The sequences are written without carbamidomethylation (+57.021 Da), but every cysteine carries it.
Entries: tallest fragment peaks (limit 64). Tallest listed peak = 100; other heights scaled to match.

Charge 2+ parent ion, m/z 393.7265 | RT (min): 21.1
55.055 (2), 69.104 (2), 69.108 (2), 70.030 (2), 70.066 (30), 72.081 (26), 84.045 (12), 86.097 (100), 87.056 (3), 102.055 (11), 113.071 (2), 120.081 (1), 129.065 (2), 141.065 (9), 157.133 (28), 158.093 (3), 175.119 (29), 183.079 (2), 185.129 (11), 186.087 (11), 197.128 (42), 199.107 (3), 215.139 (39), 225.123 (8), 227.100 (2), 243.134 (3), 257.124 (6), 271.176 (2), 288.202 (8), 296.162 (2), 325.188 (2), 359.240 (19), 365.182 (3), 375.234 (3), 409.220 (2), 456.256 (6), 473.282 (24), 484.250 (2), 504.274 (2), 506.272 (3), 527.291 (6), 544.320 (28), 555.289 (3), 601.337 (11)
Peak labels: 175.12 (y1+), 288.20 (y2+), 359.24 (y3+), 473.28 (y4+), 544.32 (y5+), 243.13 (b2+), 158.09 (y1-NH3+), 271.18 (y2-NH3+), 456.26 (y4-NH3+), 527.29 (y5-NH3+), 225.12 (b2-H2O+), 296.16 (b3-H2O+), 102.06 (a1+), 215.14 (a2+), 157.13 (internal-LA-CO), 185.13 (internal-LA), 186.09 (internal-AN), 257.12 (internal-ANA), 84.05 (immonium E-H2O), 86.10 (immonium L/I), 87.06 (immonium N)
Proposed sequence: ELANAIR, 0.99
Modified residues: none; Chemical formula: C33H59N11O11; Error: -1.4 ppm; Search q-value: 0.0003; Protein match: Transketolase 1 (tktA, P27302); Neutral mass: 785.438 Da

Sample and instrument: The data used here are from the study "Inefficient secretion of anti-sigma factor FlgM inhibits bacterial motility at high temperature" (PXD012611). Biological source: Escherichia coli. Recorded for this sample: run type: fraction series; material: cells; pool: peptides of all growth temperatures (37°C and 42°C); extract: high pH reversed-phase peptide fraction. Protease: trypsin. What were the spectra measured on? Q Exactive.